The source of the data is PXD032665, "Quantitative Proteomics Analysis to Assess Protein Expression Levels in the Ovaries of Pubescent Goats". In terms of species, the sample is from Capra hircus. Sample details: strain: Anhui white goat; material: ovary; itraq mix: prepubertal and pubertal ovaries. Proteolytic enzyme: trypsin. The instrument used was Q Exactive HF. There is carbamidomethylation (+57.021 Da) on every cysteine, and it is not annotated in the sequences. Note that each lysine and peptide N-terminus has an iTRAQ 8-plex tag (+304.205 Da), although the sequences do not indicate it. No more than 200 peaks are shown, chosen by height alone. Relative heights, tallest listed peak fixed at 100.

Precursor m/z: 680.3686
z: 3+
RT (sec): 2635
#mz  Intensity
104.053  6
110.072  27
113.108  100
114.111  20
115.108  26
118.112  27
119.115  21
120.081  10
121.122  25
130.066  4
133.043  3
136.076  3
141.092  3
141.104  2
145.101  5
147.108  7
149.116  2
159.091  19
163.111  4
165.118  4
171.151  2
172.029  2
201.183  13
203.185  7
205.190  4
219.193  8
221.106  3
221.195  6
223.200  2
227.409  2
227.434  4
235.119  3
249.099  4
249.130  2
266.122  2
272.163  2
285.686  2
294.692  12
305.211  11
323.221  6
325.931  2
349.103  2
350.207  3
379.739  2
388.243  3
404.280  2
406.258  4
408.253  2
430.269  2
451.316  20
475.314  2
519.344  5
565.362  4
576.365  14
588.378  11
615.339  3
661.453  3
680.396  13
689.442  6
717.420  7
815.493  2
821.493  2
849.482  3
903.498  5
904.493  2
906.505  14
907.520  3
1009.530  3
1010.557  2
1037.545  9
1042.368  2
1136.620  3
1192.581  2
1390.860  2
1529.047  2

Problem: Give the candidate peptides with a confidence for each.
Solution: TLGLCGMVWEHK (very high)

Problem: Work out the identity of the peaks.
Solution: 113.11 -> tag reporter, 118.11 -> tag reporter, 110.07 -> immonium H, 115.11 -> tag reporter, 121.12 -> tag reporter, 119.12 -> tag reporter, 451.32 -> y1, 114.11 -> tag reporter, 159.09 -> immonium W, 576.37 -> b3, 906.51 -> b6, 294.69 -> y2++, 305.21 -> tag ion, 588.38 -> y2, 1037.55 -> b7, 717.42 -> y3, 689.44 -> b4, 104.05 -> immonium M, 519.34 -> b2, 903.50 -> y4, 406.26 -> b1, 661.45 -> a4, 849.48 -> b5, 133.04 -> immonium C(cam), 1136.62 -> b8, 350.21 -> y3-H2O++

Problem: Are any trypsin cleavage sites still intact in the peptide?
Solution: Zero missed sites.

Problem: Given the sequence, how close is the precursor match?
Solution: Theory gives m/z 680.3724; the error is then -5.6 ppm.

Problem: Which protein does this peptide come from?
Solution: Complement factor B (A0A8C2S4V6), residues 502 to 513; the same sequence is also encoded elsewhere (other genes: 2).

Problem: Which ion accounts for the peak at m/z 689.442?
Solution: The peak at m/z 689.442 belongs to b4, i.e. the first 4 residues (TLGL), charge 1+.